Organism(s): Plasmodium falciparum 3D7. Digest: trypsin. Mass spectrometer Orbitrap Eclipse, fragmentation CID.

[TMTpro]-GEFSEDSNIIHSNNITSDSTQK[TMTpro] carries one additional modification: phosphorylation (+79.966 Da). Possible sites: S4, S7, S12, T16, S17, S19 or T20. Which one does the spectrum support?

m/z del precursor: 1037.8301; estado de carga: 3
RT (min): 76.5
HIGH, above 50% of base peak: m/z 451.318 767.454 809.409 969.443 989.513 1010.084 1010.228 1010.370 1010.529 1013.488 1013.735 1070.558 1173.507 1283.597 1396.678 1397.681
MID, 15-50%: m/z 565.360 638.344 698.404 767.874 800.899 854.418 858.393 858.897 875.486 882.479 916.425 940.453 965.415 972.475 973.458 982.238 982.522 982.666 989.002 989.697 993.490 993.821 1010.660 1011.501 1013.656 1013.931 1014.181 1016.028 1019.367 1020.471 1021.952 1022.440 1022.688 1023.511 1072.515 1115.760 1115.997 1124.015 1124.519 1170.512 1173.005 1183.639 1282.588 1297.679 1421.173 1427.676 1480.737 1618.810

The peptide is [TMTpro]-GEFSEDSNIIHS[Phospho]NNITSDSTQK[TMTpro], with the modification on S12. Modification at S12 explains y7 at 1070.558, y8 at 1183.639 and y9 at 1297.679; modification at T16 does not. The fragment evidence, b8 at 1170.512, b9 at 1283.597 and b10 at 1396.678, agrees with S12 but not with S7. ion(s): y7 at 1070.558, y8 at 1183.639 and y9 at 1297.679 | fits: S12 | does not fit: S17.

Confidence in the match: 0.99
Peak annotations: 451.32 = y1 | 638.34 = b3 | 767.45 = y4 | 809.41 = y12-H3PO4 2+ | 854.42 = b5 | 858.39 = y12 2+ | 858.90 = b13-H3PO4 2+ | 882.48 = y5 | 969.44 = b6 | 972.48 = b15-H3PO4 2+ | 1070.56 = y7 | 1124.02 = b18-H3PO4 2+ | 1124.52 = b18-H3PO4 2+ 13C | 1170.51 = b8 | 1173.01 = b18 2+ | 1183.64 = y8 | 1283.60 = b9 | 1297.68 = y9 | 1396.68 = b10 | 1397.68 = b10 13C | 1480.74 = y11-H3PO4